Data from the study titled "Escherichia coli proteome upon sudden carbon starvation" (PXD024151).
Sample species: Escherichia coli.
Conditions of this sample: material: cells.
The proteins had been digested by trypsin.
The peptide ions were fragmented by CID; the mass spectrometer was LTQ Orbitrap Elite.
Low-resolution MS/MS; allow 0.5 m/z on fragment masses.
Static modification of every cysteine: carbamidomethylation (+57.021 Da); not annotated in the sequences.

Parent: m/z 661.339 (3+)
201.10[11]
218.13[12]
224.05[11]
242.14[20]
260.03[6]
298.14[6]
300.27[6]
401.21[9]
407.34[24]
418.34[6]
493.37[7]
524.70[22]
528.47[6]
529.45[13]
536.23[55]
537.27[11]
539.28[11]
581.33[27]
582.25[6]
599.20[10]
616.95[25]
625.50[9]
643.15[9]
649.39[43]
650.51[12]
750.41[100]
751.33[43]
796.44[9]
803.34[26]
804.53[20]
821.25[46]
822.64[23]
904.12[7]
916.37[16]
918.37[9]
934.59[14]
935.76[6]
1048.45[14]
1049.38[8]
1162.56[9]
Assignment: ASTMGDREAELATLEFLK
Match confidence: firm
Bond coverage: 9 of 17
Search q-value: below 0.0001
Protein: Oligoribonuclease (orn, Q8XDP0)
Protein positions: 77-94
Taxon: Escherichia coli
Precursor neutral mass: 1980.995 Da
Order not shown by the fragments: A1-T3, G5-E10, F16-L17
Matched peaks: y6 at 750.41, y4 at 536.23, y6 13C at 751.33, y5 at 649.39, b11++ at 581.33, b12++ at 616.95, y3 at 407.34, b10++ at 524.70, b3-H2O or y2-H2O at 242.14, y8 at 934.59, b10 at 1048.45, y5 13C at 650.51, y4 13C at 537.27, b17++ at 918.37, y14++ at 796.44, b10 13C at 1049.38, y8 13C at 935.76, b3 at 260.03